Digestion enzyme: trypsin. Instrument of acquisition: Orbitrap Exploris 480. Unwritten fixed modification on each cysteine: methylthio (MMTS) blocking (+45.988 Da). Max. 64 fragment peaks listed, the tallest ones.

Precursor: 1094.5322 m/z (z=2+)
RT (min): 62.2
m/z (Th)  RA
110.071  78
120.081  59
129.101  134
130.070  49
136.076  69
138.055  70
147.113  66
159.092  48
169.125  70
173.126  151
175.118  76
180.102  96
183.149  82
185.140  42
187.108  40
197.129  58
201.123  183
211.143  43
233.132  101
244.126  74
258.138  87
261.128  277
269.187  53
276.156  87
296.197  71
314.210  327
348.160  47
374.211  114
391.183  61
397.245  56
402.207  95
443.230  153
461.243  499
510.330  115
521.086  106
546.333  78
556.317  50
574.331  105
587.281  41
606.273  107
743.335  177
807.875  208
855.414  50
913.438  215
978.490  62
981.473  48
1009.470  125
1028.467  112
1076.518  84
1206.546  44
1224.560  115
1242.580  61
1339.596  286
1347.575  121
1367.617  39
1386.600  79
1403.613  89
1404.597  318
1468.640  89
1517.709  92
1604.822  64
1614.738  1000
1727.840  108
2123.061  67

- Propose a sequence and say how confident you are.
  SIIM[+15.9949]LPIGGFDDGLHSQN[+0.9840]EK
Reliability: 0.90
Competing matches: SIIM[+15.9949]LPIGGFDDGLHSQ[+0.9840]NEK, probability 0.05
Same sequence; the site is what is uncertain.

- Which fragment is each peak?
  147.113 y1 +K; 276.156 y2 +E; 391.183 y3 +N[+0.9840]; 606.273 y5 +SQ; 743.335 y6 +H; 913.438 y8 +GL; 1028.467 y9 +D; 1347.575 y12 +GFD; 1404.597 y13 +G; 1614.738 y15 +PI; 807.875 y15^2; 1727.840 y16 +L; 201.123 b2 +SI; 314.210 b3 +I; 461.243 b4 +M[+15.9949]; 574.331 b5 +L; 129.101 y1-H2O; 1386.600 y13-H2O; 855.414 y16-H2O^2; 296.197 b3-H2O; 397.245 b4-CH4SO; 443.230 b4-H2O; 510.330 b5-CH4SO; 556.317 b5-H2O; 173.126 a2; 546.333 a5; 183.149 internal LP-CO; 211.143 internal LP; 233.132 internal IM[+15.9949]-CO; 261.128 internal IM[+15.9949]; 374.211 internal IIM[+15.9949]; 587.281 internal PIGGFD; 110.071 H immonium; 120.081 F immonium

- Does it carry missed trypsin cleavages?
  No, none.

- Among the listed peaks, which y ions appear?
  y1, y2, y3, y5, y6, y8, y9, y12, y13, y15 and y16.

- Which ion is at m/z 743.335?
  That peak, m/z 743.335, is y6: the last 6 residues (HSQNEK), charge 1+.